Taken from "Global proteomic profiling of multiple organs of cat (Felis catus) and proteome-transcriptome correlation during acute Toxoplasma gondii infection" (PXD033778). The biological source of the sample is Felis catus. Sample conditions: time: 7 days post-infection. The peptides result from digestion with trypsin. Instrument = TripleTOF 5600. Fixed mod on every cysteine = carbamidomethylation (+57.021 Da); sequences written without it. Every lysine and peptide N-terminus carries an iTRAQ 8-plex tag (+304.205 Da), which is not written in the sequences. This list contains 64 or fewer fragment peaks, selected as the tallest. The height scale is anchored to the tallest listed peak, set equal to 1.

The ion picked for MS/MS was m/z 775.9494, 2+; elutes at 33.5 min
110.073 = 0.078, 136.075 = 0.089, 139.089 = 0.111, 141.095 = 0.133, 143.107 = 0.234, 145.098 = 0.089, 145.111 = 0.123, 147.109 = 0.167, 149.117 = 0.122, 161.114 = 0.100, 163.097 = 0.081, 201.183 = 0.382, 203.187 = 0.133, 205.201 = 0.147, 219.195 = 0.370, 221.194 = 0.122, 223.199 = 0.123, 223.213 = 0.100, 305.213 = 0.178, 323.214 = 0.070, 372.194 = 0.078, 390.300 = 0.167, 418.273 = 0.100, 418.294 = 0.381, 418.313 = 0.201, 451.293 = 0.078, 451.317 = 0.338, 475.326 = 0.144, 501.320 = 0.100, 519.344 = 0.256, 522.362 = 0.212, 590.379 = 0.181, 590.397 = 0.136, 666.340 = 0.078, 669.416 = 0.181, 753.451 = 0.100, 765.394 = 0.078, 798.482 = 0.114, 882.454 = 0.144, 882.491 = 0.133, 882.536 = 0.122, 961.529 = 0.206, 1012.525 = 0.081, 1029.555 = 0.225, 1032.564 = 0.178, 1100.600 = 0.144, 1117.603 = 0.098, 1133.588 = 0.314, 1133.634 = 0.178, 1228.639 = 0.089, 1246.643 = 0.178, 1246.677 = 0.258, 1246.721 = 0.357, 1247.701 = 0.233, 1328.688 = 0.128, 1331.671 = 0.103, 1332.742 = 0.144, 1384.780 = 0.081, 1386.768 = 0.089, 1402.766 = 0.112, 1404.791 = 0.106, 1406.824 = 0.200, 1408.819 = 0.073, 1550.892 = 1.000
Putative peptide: LTAYEFAK
Conf.: confident, 99%
Mods: only the fixed ones | Share of listed intensity explained: 30% | Cleavages seen: 7 of 7 | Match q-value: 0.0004 | Protein: Estradiol 17-beta-dehydrogenase 11 (HSD17B11, A0ABI7YRL8) | Residues: 51-58 | Order not shown by the fragments: none
Fragment assignments:
418.294,b1
451.317,y1
519.344,b2
1029.555,b6
522.362,y2
961.529,y5
590.379,b3
669.416,y3
305.213,intact tag
1032.564,y6
1133.634,y7
390.300,a1
1100.600,b7
882.491,b5
798.482,y4
753.451,b4
136.075,immonium Y